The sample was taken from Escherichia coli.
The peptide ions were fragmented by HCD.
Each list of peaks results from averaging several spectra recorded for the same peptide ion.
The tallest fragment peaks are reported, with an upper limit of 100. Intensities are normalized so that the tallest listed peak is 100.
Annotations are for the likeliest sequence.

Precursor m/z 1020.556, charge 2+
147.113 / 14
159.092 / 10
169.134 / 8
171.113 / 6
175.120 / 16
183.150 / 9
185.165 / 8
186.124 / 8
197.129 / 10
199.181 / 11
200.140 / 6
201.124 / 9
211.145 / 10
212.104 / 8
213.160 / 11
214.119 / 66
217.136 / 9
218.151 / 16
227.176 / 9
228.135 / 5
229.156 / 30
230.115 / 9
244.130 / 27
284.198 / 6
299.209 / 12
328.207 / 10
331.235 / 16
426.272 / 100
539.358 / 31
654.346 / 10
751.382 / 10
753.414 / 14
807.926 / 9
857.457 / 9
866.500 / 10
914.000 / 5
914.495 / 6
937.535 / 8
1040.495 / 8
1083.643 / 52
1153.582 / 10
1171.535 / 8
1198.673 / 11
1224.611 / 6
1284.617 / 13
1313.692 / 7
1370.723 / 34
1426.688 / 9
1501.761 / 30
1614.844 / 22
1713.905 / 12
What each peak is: 147.113 = y1; 218.151 = y2; 331.235 = y3; 1083.643 = y10; 1198.673 = y11; 1313.692 = y12; 1370.723 = y13; 1501.761 = y14; 751.382 = y14²⁺; 1614.844 = y15; 807.926 = y15²⁺; 1713.905 = y16; 857.457 = y16²⁺; 914.000 = y17²⁺; 214.119 = b2; 426.272 = b4; 539.358 = b5; 1426.688 = b13; 200.140 = y2-H2O; 201.124 = y2-NH3; 186.124 = a2; 299.209 = a3; 171.113 = internal AV; 185.165 = internal VI-CO; 213.160 = internal VI; 284.198 = internal LAV; 654.346 = internal PKEDLA; 914.495 = y17²⁺ M+1
Possible peptides:
- [+43.0058]-AVIVIMGDDPKEDLAVLAK | high
Mods: carbamylation on the N-terminus; Chemical formula: C90H154N22O29S; Matched intensity: 67%; Protein: Inner membrane lipoprotein DcrB (dcrB, P0AEE1); Location: 83-101; Protein's organism: Escherichia coli; Order taken from the database: A1-V2, P10-D13, L14-V16